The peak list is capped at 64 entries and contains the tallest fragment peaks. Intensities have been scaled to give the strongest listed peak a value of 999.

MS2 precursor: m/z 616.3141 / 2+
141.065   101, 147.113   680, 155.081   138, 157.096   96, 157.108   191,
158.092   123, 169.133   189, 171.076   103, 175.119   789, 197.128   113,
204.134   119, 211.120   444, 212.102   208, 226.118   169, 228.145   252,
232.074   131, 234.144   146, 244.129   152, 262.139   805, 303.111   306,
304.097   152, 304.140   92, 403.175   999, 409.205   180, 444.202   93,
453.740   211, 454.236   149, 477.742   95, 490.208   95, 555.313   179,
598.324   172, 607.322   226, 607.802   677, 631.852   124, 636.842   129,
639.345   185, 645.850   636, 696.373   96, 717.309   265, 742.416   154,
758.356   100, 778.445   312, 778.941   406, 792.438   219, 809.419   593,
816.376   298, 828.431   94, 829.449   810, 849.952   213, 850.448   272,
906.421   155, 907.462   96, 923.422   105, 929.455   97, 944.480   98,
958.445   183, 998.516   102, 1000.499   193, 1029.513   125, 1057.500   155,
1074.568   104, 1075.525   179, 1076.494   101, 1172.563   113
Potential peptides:
1. RMDSPASAAAVR | 99%
Modified residues: none | Share of listed intensity explained: 33% | Cleavages seen: 8 of 11 | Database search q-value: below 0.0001 | From protein: Aldo-keto reductase family 7 member A2 (AKR7A2, A0AAA9S338) | Protein's organism: Bos taurus | Observed mass: 1230.614 Da | Order not shown by the fragments: P5-A8
Fragment ions: {"y1-H2O": 157.108, "y1-NH3": 158.092, "y1": 175.119, "b3": 403.175, "b9^2": 444.202, "b4": 490.208, "precursor-NH3^2": 607.802, "y8": 742.416, "b8": 816.376, "y9": 829.449, "y10": 944.480, "b10": 958.445, "a11": 1029.513, "b11": 1057.500, "y11": 1075.525}

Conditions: Sample origin: Bos taurus. Sample details: material: anterior pituitary; time: 21 weeks of age. Protease: trypsin. The mass spectrometer used was Q Exactive HF, with HCD as the fragmentation method.